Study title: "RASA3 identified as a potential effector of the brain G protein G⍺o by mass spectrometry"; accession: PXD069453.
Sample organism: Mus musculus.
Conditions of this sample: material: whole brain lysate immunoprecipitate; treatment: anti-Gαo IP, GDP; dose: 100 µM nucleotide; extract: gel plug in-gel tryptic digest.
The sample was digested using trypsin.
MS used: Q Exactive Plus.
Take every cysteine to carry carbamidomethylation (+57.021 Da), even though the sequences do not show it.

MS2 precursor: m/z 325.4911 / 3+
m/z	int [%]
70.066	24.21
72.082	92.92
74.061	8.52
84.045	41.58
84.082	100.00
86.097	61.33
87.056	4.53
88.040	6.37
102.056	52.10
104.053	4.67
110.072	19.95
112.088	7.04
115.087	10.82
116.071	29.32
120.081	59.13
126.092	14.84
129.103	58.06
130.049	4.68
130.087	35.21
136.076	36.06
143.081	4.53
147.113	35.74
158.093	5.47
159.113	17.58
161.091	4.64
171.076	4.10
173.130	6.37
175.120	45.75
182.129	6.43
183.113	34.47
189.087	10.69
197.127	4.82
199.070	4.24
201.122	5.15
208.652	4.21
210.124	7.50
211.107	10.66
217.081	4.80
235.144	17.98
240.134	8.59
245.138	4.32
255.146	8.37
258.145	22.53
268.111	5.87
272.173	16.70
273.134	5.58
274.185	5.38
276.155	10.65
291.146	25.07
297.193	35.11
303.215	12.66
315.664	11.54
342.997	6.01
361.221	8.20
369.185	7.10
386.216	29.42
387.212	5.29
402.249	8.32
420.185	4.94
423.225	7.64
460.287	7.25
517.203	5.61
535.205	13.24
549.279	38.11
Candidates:
* [Acetyl]-KHEDFEK (55%)
* K[Acetyl]HEDFEK (20%)
Same sequence; the site is what is uncertain.
Observed mass: 973.451 Da
Ion assignments under the best match:
y1: 147.113
y1 2+: 74.061
y2: 276.155
y3: 423.225
y1-H2O: 129.103
y1-NH3: 130.087
y2-H2O: 258.145
b2-NH3: 291.146
b3-NH3: 420.185
b4-NH3: 535.205
b4-NH3 2+: 268.111
imm. E-H2O: 84.045
imm. K-NH3: 84.082
imm. D: 88.040
imm. E: 102.056
imm. H: 110.072
imm. F: 120.081